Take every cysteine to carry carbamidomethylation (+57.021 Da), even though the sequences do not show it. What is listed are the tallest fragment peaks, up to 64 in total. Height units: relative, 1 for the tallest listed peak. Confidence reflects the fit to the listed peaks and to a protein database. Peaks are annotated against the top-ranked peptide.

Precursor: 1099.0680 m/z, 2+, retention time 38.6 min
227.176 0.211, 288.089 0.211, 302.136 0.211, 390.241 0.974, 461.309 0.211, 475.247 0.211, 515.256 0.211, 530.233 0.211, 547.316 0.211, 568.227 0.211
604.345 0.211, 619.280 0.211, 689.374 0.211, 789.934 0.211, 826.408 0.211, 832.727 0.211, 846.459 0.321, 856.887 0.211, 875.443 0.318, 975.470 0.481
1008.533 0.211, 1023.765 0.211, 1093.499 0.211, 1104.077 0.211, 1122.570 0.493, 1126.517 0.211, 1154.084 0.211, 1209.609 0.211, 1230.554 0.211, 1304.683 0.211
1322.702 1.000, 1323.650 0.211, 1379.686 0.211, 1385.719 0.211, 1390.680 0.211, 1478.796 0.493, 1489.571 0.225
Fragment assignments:
547.32 y5
846.46 y8
1122.57 y10
1209.61 y11
1322.70 y12
1478.80 y14
227.18 b2
390.24 b3
604.35 b5
875.44 b8
1304.68 y12-H2O
302.14 int VDS
Suggested sequence: IIYVDDGVLSFEVAEVVDSK
Confidence in the match: probable
Formula: C100H157N21O34 | Calculated mass: 2196.1202 Da | Error: +0.6 ppm | Share of listed intensity explained: 47% | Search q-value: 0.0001 | Measured neutral mass: 2196.121 Da | Order not fixed by the main ion series: V4-D5, G7-V8, F11-E12, V13-E15, V16-K20

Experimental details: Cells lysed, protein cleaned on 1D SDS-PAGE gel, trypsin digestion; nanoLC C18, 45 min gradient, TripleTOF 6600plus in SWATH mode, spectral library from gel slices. Experimental condition: organism: Schwanniomyces etchellsii; strain: CECT 11406; material: yeast cells. The enzyme used for digestion was trypsin. Spectra were acquired on TripleTOF 6600+.